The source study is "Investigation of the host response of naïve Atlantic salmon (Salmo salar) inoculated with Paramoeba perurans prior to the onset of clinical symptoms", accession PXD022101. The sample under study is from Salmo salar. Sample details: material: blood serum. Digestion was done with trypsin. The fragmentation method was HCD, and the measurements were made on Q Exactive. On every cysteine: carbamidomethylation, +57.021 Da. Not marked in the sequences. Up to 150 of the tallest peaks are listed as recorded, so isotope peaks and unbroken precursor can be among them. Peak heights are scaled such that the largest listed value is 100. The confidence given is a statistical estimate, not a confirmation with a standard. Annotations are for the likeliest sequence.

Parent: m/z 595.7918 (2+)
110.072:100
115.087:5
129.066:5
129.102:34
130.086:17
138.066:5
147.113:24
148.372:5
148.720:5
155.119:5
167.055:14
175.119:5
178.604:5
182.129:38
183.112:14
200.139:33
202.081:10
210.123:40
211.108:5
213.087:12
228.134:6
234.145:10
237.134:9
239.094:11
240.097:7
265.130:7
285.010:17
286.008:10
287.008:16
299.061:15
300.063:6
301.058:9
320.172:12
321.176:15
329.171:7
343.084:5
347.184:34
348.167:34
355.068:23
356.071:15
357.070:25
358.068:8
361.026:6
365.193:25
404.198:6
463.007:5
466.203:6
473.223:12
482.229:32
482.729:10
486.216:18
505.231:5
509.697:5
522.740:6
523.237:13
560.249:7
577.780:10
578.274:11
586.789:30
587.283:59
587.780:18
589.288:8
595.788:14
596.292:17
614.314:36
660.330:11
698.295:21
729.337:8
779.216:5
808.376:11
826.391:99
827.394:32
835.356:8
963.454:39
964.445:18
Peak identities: y1+ +K at 147.113 | y2+ +S at 234.145 | y3+ +S at 321.176 | y7+ at 729.337 | y8+ +P at 826.391 | y9+ +H at 963.454 | y9++ at 482.229 | b2+ +QV at 228.134 | b3+ +H at 365.193 | b10++ at 522.740 | y1-H2O+ at 129.102 | y1-NH3+ at 130.086 | y8-H2O+ at 808.376 | y9-H2O++ at 473.223 | b2-H2O+ at 210.123 | b2-NH3+ at 211.108 | b3-H2O+ at 347.184 | b3-NH3+ at 348.167 | a2+ at 200.139 | precursor-H2O++ at 586.789 | precursor-NH3++ at 587.283 | precursor++ at 595.788 | VH internal at 237.134 | immonium H at 110.072 | y9++ 13C at 482.729 | precursor-NH3++ 13C at 587.780 | precursor++ 13C at 596.292 | y8+ 13C at 827.394
Potential peptides:
1. QVHPDTGISSK, carrying a sodium ion in place of a proton (+21.982 Da) at an undetermined site 90%
From protein: Histone H2B (LOC123725501, A0ABM3CL84)